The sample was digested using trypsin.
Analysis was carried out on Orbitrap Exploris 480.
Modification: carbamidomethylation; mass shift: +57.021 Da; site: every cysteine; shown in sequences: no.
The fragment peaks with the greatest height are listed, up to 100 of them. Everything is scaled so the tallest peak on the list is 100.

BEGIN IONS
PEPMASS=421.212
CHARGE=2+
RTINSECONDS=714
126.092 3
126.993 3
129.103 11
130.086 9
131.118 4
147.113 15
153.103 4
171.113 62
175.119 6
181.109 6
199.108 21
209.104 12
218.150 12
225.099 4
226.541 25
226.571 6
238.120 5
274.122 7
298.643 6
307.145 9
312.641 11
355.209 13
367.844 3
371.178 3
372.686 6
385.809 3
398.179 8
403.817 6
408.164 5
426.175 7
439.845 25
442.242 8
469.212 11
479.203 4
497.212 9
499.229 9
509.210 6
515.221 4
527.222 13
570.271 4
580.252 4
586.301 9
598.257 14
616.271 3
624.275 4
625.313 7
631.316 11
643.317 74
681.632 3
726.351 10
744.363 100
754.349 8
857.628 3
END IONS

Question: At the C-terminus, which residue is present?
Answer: Lysine [K].

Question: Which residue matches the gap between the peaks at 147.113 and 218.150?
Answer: Taking the difference yields 71.037, in agreement with alanine (A), residue mass 71.037.

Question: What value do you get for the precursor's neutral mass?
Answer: By the relation M = (m/z − 1.00728) × 2, M is 840.409 Da.

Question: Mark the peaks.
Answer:
* 147.113 = y1 +K
* 218.150 = y2 +A
* 355.209 = y3 +H
* 442.242 = y4 +S
* 586.301 = y6 +GS
* 643.317 = y7 +G
* 744.363 = y8 +T
* 372.686 = y8(2+)
* 199.108 = b2 +PT
* 624.275 = b7
* 312.641 = b7(2+)
* 129.103 = y1-18
* 130.086 = y1-17
* 625.313 = y7-18
* 726.351 = y8-18
* 238.120 = b3-18
* 171.113 = a2
* 181.109 = internal HA-28
* 209.104 = internal HA
* 225.099 = internal SH

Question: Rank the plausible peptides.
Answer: PTGGSSHAK
Posterior probability: 99%
Also possible: n/a